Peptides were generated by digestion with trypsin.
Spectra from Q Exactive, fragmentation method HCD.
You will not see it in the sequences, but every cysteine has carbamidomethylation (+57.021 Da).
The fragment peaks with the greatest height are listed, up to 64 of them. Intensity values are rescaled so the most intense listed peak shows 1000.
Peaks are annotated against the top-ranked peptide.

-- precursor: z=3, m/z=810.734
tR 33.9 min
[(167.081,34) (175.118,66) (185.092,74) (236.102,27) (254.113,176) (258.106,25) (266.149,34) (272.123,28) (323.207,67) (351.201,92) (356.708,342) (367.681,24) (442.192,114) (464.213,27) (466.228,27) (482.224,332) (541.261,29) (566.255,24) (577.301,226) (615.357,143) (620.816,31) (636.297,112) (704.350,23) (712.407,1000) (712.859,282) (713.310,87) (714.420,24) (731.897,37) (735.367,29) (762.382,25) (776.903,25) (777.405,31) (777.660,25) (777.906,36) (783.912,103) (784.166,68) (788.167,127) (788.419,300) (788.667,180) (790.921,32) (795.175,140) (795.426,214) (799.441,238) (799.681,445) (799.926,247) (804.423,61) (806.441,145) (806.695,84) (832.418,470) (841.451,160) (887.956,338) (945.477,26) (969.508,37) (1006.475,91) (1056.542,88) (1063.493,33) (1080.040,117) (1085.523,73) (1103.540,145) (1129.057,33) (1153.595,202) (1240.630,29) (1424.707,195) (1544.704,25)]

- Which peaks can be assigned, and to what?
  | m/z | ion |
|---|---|
| 175.118 | y1 +R |
| 615.357 | y4 +PTK[GG] |
| 712.407 | y5 +P |
| 356.708 | y5 2+ |
| 841.451 | y6 +E |
| 969.508 | y7 +Q |
| 1056.542 | y8 +S |
| 1153.595 | y9 +P |
| 577.301 | y9 2+ |
| 1240.630 | y10 +S |
| 620.816 | y10 2+ |
| 1424.707 | y12 +PS |
| 712.859 | y12 2+ |
| 887.956 | y16 2+ |
| 945.477 | y17 2+ +D |
| 1080.040 | y20 2+ +PAT |
| 272.123 | b3 +SSP |
| 541.261 | b6 +PAT |
| 1006.475 | b11 |
| 1103.540 | b12 +P |
| 704.350 | y12-NH3 2+ |
| 254.113 | b3-H2O |
| 1085.523 | b12-H2O |
| 167.081 | int. SP-H2O |
| 185.092 | int. SP |
| 258.106 | int. QE |
| 266.149 | int. PPA |
| 351.201 | int. PGPV |
| 442.192 | int. PSQE |
| 482.224 | int. PPATD |
| 636.297 | int. PSQEPP |

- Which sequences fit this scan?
  - SSPPATDPGPVPSSPSQEPPTK[GG]R 0.98